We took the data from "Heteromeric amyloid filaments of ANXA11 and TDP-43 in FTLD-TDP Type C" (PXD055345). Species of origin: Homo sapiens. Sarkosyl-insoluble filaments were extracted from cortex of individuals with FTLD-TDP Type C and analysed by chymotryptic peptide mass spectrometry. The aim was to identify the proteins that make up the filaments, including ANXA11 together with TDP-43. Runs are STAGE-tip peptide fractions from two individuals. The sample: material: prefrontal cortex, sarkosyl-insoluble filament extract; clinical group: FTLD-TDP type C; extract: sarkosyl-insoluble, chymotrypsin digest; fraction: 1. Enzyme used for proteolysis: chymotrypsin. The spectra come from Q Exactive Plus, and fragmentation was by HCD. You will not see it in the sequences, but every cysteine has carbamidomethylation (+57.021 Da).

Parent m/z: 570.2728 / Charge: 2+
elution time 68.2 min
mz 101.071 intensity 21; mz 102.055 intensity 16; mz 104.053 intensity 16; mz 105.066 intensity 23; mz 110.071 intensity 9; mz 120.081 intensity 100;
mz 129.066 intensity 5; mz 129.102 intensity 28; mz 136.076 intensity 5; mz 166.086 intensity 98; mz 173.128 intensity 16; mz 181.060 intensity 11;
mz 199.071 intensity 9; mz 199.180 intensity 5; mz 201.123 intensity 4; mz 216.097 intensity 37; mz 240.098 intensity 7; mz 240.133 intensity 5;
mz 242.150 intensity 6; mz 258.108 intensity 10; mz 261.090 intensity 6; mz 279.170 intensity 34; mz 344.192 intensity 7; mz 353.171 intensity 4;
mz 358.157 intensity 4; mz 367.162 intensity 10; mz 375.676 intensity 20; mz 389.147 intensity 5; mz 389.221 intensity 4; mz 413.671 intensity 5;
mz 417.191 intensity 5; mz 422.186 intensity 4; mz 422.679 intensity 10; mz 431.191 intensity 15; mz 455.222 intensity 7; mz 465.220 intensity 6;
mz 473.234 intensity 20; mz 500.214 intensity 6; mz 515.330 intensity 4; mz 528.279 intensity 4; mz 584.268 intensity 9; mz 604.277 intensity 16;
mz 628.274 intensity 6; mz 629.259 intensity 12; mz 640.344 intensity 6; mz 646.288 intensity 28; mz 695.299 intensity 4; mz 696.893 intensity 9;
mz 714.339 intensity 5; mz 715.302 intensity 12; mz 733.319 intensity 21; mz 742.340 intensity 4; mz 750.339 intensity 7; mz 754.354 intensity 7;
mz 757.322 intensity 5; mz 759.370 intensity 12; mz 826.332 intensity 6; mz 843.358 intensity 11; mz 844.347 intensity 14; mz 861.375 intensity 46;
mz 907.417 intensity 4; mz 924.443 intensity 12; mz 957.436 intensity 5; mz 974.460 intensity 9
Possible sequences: {"SQKEMEQLF": 0.99}
Mods: none
Theoretical neutral mass: 1138.5329 Da
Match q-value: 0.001
From protein: ELAV-like protein 3 (ELAVL3, Q14576)
Residues whose order the peaks leave open: S1-Q2
Assigned peaks:
- 101.071: imm(Q)
- 102.055: imm(E)
- 104.053: imm(M)
- 120.081: imm(F)
- 166.086: y1
- 199.071: b2-NH3
- 216.097: b2
- 240.098: internal EQ-H2O
- 242.150: internal QL
- 258.108: internal EQ
- 261.090: internal EM
- 279.170: y2
- 344.192: b3
- 358.157: b6-H2O(2+)
- 367.162: b6(2+)
- 389.147: internal MEQ
- 389.221: y3-H2O
- 422.186: b7-H2O(2+)
- 422.679: b7-NH3(2+)
- 431.191: b7(2+)
- 455.222: b4-H2O
- 473.234: b4
- 604.277: b5
- 715.302: b6-H2O
- 733.319: b6
- 843.358: b7-H2O
- 844.347: b7-NH3
- 861.375: b7
- 907.417: y7-NH3
- 924.443: y7
- 957.436: b8-NH3
- 974.460: b8